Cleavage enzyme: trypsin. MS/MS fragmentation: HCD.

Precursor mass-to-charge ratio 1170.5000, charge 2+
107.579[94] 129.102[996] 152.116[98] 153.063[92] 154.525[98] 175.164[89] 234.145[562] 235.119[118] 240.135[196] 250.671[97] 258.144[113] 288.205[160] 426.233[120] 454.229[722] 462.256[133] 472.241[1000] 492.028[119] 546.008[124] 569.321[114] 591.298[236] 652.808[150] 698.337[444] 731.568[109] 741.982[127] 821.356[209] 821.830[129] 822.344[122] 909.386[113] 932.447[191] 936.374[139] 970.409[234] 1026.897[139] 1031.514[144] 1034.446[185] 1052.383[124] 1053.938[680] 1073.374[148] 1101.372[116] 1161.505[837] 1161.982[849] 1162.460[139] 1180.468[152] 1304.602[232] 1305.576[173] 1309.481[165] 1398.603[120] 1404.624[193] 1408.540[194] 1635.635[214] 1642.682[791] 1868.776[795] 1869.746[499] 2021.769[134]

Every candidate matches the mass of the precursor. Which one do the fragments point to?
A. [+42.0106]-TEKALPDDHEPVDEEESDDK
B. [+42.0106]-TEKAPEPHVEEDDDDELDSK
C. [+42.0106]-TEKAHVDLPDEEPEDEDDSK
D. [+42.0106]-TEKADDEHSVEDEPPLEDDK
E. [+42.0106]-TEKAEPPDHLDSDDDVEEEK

Candidate B, [+42.0106]-TEKAPEPHVEEDDDDELDSK. The counts of b and y ions that match are 5 for A, 19 for B, 6 for C, 4 for D and 8 for E.

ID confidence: confident
Fragment matches:
234.145: y2
462.256: y4
591.298: y5
821.356: y7
936.374: y8
1180.468: y10
1309.481: y11
1408.540: y12
1642.682: y14
821.830: y14^2+
1868.776: y16
970.409: y17^2+
1034.446: y18^2+
472.241: b4
698.337: b6
932.447: b8
1031.514: b9
1404.624: b12
1053.938: b18^2+
129.102: y1-18
1162.460: y10-18
454.229: b4-18
1161.505: p-18^2+
1161.982: p-17^2+
235.119: int(PH)
240.135: int(EK-18)
258.144: int(EK)
426.233: int(EKAP)